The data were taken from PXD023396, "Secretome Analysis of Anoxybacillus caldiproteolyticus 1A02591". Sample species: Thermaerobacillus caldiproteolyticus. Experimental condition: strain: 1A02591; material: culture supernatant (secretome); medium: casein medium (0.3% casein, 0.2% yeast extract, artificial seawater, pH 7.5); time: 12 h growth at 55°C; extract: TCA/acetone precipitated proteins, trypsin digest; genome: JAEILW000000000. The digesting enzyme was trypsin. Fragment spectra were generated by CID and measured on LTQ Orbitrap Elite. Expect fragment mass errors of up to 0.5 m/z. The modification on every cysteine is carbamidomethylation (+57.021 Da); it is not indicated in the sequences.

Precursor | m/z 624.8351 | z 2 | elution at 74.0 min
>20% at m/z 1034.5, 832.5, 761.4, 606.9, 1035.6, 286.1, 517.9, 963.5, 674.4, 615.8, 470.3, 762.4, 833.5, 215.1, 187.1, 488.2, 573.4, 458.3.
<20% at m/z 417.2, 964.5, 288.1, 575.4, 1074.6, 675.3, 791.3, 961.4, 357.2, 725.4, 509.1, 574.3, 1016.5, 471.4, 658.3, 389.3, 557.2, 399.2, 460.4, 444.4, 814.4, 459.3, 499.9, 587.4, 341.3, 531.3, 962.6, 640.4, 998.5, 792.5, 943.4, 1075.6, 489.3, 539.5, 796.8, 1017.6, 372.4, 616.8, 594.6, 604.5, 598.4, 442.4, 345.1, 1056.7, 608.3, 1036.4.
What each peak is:
* 1034.5 = y10
* 832.5 = y8
* 761.4 = y7
* 1035.6 = y10 13C
* 286.1 = b3
* 517.9 = y10^2
* 963.5 = y9
* 674.4 = y6
* 615.8 = p-H2O^2
* 470.3 = b5-H2O
* 762.4 = y7 13C
* 833.5 = y8 13C
* 215.1 = b2
* 187.1 = a2
* 488.2 = b5
* 573.4 = y5
* 458.3 = y4
* 417.2 = b4
* 964.5 = y9 13C
* 288.1 = y2
* 575.4 = b6
* 1074.6 = b11
* 675.3 = y6 13C
* 791.3 = b8
* 961.4 = b10
* 1016.5 = y10-H2O
* 471.4 = b5-H2O 13C
* 658.3 = b7-H2O
* 389.3 = a4
* 557.2 = b6-H2O
* 399.2 = b4-H2O
* 814.4 = y8-H2O
* 459.3 = y4 13C
* 962.6 = b10 13C
* 792.5 = b8 13C
* 943.4 = b10-H2O
* 1075.6 = b11 13C
* 489.3 = b5 13C
* 1017.6 = y10-H2O 13C
Proposed sequence: TIAMASTDGLIR
Match probability: 0.99
Could also be: -
Precursor error: +1.0 ppm
Backbone bonds with an ion: 9 of 11
From protein: ATP synthase subunit beta (atpD, A0A7V9Z5L1)
Protein positions: 61-72
Observed mass: 1247.656 Da
Order not fixed by the main ion series: T1-I2, G9-L10